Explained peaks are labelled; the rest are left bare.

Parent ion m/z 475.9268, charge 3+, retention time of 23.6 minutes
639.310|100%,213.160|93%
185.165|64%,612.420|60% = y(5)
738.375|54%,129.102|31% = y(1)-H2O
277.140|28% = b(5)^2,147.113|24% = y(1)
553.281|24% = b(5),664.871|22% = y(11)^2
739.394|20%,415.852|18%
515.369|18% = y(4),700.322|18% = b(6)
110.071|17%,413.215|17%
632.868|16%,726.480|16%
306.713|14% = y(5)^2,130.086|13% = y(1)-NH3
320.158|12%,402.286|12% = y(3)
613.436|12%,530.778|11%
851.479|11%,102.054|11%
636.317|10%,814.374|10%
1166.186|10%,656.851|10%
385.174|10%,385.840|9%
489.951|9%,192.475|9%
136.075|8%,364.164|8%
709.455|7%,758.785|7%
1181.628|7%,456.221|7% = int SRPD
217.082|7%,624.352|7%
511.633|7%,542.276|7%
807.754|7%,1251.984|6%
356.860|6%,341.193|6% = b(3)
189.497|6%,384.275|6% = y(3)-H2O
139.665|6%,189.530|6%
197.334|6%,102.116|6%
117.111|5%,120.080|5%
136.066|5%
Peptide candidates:
1. PSRPDM[Oxidation]NPIRVK	almost certain
PTMs: oxidation on M6
Chemical formula: C60H104N20O18S
Calculated monoisotopic mass: 1424.7558 Da
Mass error: +1.9 ppm
Matched intensity: 29%
Cleavages seen: 8 of 11
Precursor neutral mass: 1424.759 Da
Order taken from the database: S2-R3, P4-D5, R10-V11

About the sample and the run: The material is from Homo sapiens. The peptides come from proteins digested with trypsin. The technique used to fragment the peptides was HCD.